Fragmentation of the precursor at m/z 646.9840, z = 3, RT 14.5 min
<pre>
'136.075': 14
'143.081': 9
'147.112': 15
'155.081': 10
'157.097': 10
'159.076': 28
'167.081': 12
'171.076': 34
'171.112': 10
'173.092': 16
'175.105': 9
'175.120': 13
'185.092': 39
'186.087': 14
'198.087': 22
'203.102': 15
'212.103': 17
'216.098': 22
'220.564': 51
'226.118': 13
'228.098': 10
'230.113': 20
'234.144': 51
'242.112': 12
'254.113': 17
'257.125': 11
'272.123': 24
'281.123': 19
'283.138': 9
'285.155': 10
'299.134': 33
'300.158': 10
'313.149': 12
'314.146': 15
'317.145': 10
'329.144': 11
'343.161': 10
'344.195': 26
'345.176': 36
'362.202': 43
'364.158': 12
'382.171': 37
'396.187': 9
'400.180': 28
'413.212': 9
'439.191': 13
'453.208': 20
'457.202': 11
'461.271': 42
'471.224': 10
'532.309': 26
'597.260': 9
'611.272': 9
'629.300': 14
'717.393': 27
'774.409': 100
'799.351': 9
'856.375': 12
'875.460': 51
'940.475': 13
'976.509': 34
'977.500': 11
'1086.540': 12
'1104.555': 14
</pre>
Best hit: GASTTAGSTTGATTGANAVQSK (99%)
Modified residues: none | Backbone bonds with an ion: 12 of 21 | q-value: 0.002 | Protein: Knob-associated histidine-rich protein (PF3D7_0202000, Q9TY99) | Taxon: Plasmodium falciparum | Stretches of unproven order: G1-S3, T5-T10, G11-A12, A16-N17
Peaks accounted for:
<pre>
'136.075': 14 ?
'143.081': 9 ?
'147.112': 15 y1
'155.081': 10 ?
'157.097': 10 ?
'159.076': 28 int(AS)
'167.081': 12 ?
'171.076': 34 ?
'171.112': 10 int(AV)
'173.092': 16 y3-NH3 2+
'175.105': 9 ?
'175.120': 13 ?
'185.092': 39 int(TT-H2O)
'186.087': 14 int(AN)
'198.087': 22 b3-H2O
'203.102': 15 int(TT)
'212.103': 17 int(TAG-H2O)
'216.098': 22 b3
'220.564': 51 ?
'226.118': 13 ?
'228.098': 10 ?
'230.113': 20 int(TAG)
'234.144': 51 y2
'242.112': 12 ?
'254.113': 17 ?
'257.125': 11 int(ANA)
'272.123': 24 ?
'281.123': 19 ?
'283.138': 9 ?
'285.155': 10 int(NAV)
'299.134': 33 b4-H2O
'300.158': 10 ?
'313.149': 12 ?
'314.146': 15 int(GANA)
'317.145': 10 b4
'329.144': 11 ?
'343.161': 10 ?
'344.195': 26 y3-H2O
'345.176': 36 y3-NH3
'362.202': 43 y3
'364.158': 12 ?
'382.171': 37 ?
'396.187': 9 ?
'400.180': 28 b5-H2O
'413.212': 9 int(NAVQ)
'439.191': 13 ?
'453.208': 20 ?
'457.202': 11 ?
'461.271': 42 y4
'471.224': 10 b6-H2O
'532.309': 26 y5
'597.260': 9 ?
'611.272': 9 ?
'629.300': 14 ?
'717.393': 27 y7
'774.409': 100 y8
'799.351': 9 ?
'856.375': 12 ?
'875.460': 51 y9
'940.475': 13 ?
'976.509': 34 y10
'977.500': 11 ?
'1086.540': 12 ?
'1104.555': 14 y12
</pre>

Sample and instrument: The sample analysed here came from Plasmodium falciparum 3D7. The peptides come from proteins digested with trypsin. Instrument: Q Exactive HF, HCD.